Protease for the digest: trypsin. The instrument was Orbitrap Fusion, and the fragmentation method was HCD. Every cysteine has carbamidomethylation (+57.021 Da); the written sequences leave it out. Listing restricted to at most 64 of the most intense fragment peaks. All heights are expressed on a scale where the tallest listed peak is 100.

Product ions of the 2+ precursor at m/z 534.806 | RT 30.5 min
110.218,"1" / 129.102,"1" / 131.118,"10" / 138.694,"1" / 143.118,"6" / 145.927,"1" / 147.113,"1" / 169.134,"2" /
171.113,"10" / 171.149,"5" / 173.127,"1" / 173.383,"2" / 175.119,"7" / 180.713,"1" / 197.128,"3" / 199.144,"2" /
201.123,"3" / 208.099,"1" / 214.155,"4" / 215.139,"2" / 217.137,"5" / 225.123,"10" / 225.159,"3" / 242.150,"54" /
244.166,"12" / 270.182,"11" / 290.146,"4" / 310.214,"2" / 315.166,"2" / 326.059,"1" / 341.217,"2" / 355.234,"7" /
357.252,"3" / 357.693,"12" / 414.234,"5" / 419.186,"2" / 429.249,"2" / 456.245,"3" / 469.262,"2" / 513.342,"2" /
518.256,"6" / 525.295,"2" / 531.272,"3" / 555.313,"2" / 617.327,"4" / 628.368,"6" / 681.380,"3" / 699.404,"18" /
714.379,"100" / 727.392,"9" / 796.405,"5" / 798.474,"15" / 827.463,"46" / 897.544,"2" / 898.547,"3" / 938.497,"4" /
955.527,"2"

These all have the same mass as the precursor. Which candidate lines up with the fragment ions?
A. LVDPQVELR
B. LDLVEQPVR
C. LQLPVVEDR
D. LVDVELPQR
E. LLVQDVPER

The answer is C. How many b and y ions does each candidate match? 2 for A, 2 for B, 12 for C, 2 for D and 2 for E.

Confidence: confident, 99%
Peak annotations:
- y1, 175.119
- y2, 290.146
- y3, 419.186
- y4, 518.256
- y5, 617.327
- y6, 714.379
- y6^2+, 357.693
- y7, 827.463
- y7^2+, 414.234
- y8, 955.527
- b2, 242.150
- b3, 355.234
- y8-17, 938.497
- y8-18^2+, 469.262
- b2-17, 225.123
- a2, 214.155
- PV-28 internal, 169.134
- VV-28 internal, 171.149
- PV internal, 197.128
- VV internal, 199.144
- LPV internal, 310.214